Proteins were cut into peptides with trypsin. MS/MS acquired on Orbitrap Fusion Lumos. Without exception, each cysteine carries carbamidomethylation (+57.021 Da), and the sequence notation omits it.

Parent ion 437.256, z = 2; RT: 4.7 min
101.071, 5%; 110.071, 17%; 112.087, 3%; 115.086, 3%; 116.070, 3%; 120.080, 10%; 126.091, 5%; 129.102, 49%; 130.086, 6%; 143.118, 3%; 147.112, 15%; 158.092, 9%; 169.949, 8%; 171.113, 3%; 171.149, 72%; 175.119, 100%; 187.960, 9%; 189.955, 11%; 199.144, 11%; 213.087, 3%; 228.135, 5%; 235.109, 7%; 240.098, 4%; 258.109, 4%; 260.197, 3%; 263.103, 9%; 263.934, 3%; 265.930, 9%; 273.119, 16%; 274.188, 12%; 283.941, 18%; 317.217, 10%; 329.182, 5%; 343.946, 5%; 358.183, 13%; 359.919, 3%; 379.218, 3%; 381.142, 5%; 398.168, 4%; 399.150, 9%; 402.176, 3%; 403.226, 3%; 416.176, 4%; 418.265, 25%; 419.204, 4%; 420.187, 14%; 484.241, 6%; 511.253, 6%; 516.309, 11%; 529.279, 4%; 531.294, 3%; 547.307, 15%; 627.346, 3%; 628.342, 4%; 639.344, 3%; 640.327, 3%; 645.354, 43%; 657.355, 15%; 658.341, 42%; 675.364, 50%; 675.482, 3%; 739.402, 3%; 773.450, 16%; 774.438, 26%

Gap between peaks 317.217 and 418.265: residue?
A gap of 101.048 fits threonine (T), residue mass 101.048.

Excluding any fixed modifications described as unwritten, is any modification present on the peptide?
The answer is no.

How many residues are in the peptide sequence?
Peptide length = 8 residues.

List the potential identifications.
VVQETGIK
Estimated confidence: 0.99
Other candidates: none found

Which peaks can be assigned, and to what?
imm Q (101.071); y1-H2O (129.102); y1-NH3 (130.086); y1 (147.112); a2 (171.149); b2 (199.144); y2 (260.197); y3 (317.217); y6-H2O++ (329.182); int(QETG) (416.176); y4 (418.265); y5 (547.307); y6-H2O (657.355); y6-NH3 (658.341); y6 (675.364); y7 (774.438)

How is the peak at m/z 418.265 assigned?
The peak at m/z 418.265 comes from y4, that is, the last 4 residues (TGIK), charge 1+.

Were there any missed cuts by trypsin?
Missed cleavages: none.

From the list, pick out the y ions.
y1, y2, y3, y4, y5, y6 and y7.

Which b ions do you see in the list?
b2.